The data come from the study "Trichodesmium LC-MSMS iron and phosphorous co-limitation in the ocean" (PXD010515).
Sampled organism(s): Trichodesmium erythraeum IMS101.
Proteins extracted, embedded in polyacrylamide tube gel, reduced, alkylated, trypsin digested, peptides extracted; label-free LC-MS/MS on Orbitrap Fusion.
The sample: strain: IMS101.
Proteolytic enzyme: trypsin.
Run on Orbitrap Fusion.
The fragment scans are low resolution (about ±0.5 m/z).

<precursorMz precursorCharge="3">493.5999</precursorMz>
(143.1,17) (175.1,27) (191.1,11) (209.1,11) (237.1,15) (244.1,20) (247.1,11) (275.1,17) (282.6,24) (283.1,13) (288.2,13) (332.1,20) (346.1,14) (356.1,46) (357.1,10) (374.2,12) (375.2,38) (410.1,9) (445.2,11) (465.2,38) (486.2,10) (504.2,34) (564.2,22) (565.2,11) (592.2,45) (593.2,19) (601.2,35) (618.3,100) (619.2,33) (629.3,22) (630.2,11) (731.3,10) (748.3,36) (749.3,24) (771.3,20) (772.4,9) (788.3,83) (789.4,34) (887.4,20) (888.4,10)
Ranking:
1. FAHHVVGINESLR (confident, 99%)
PTMs: none
Formula: C66H103N21O18
Theoretical neutral mass: 1477.7790 Da
Precursor mass error: -0.8 ppm
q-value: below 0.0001
Peak assignments: [(175.1, "y1"), (191.1, "a2"), (247.1, "b4^2"), (288.2, "y2"), (346.1, "b6^2"), (356.1, "b3"), (357.1, "b3 M+1"), (375.2, "y3"), (465.2, "a4"), (486.2, "y4-18"), (504.2, "y4"), (564.2, "a5"), (592.2, "b5"), (593.2, "b5 M+1"), (601.2, "y5-17"), (618.3, "y5"), (619.2, "y5 M+1"), (731.3, "y6"), (748.3, "b7"), (771.3, "y7-17"), (772.4, "y7-17 M+1"), (788.3, "y7"), (789.4, "y7 M+1"), (887.4, "y8"), (888.4, "y8 M+1")]